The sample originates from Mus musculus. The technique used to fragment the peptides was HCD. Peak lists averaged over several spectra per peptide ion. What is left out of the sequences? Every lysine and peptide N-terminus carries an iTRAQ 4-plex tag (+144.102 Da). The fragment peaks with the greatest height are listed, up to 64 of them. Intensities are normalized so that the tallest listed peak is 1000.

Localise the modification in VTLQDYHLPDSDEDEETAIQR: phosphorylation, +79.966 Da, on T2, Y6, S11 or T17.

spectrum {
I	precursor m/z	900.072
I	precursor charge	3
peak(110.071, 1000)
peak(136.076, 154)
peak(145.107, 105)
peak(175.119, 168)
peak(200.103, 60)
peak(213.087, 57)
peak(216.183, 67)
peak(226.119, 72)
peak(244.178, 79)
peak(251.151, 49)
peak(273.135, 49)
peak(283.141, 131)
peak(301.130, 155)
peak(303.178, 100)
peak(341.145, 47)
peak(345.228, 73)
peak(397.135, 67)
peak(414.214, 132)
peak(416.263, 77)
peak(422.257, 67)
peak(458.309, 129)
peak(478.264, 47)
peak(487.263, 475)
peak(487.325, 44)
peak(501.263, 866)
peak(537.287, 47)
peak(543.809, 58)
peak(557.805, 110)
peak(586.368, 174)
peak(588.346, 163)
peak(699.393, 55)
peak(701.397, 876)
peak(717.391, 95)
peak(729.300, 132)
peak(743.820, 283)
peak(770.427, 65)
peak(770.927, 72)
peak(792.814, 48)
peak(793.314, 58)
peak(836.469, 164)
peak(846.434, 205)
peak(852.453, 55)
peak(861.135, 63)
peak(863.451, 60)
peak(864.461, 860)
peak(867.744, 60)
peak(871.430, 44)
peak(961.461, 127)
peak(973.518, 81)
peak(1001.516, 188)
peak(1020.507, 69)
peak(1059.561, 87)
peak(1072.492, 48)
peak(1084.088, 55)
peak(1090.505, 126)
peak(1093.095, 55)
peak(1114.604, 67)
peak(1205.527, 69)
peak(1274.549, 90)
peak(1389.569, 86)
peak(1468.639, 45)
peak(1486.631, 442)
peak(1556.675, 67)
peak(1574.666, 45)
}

The signal assigned to b7++ at 501.263, b6 at 864.461 and b7 at 1001.516 is compatible with S11 and not with Y6. Agreement with y5 at 588.346, y8 at 961.461 and y9 at 1090.505 is found for S11 but not for T17. The ions b7++ at 501.263, b5 at 701.397 and b6 at 864.461 fit S11 and not T2. The modification lies on S11, hence VTLQDYHLPDS[Phospho]DEDEETAIQR.

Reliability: very strong
Peak annotations: 110.071 (imm. H) | 136.076 (imm. Y) | 145.107 (intact tag) | 175.119 (y1) | 213.087 (int PD) | 216.183 (a1) | 244.178 (b1) | 251.151 (int HL) | 273.135 (int YH-CO) | 301.130 (int YH) | 303.178 (y2) | 345.228 (b2) | 414.214 (int YHL) | 416.263 (y3) | 458.309 (b3) | 501.263 (b7++) | 557.805 (b8++) | 586.368 (b4) | 588.346 (y5) | 701.397 (b5) | 717.391 (y6) | 743.820 (y13-H3PO4++) | 792.814 (y13++) | 793.314 (y13++ M+1) | 836.469 (a6) | 846.434 (y7) | 864.461 (b6) | 961.461 (y8) | 973.518 (a7) | 1001.516 (b7) | 1072.492 (y9-H2O) | 1090.505 (y9) | 1114.604 (b8) | 1205.527 (y10) | 1274.549 (y11-H3PO4) | 1389.569 (y12-H3PO4) | 1486.631 (y13-H3PO4)